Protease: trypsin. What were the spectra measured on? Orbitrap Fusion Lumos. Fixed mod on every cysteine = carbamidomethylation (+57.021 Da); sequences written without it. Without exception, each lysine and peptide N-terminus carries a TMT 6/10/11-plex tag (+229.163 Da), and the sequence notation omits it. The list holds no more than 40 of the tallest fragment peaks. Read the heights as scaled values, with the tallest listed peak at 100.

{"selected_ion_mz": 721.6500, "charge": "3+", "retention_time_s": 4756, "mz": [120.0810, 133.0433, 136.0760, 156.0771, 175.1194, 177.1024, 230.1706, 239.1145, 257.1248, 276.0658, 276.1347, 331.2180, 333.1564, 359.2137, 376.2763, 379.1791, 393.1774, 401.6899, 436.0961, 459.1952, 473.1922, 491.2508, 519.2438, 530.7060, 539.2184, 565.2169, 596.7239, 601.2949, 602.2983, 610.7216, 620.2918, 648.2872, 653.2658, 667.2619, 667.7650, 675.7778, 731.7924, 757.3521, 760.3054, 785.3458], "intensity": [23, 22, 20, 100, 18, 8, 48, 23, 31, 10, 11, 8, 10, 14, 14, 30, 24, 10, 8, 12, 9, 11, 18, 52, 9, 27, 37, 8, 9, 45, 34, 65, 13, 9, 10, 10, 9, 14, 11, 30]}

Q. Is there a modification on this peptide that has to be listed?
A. The answer is no.

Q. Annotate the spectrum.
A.
ion	m/z
y1 +H	156.0771
y2 +T	257.1248
b1 +E	359.2137
b2 +C	519.2438
b3 +E	648.2872
b4 +H	785.3458
b4++	393.1774
b5++ +C	473.1922
b6++ +D	530.7060
b7++ +C	610.7216
b8++ +L	667.2619
y2-H2O	239.1145
a1	331.2180
a2	491.2508
a3	620.2918
a4	757.3521
int(CD)	276.0658
int(FQ)	276.1347
int(QGF)	333.1564
int(CDC)	436.0961
F immonium	120.0810
C(cam) immonium	133.0433
tag ion	230.1706
b8++ iso1	667.7650

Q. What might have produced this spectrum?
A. ECEHCDCLQGFQLTH
Est. probability: 99%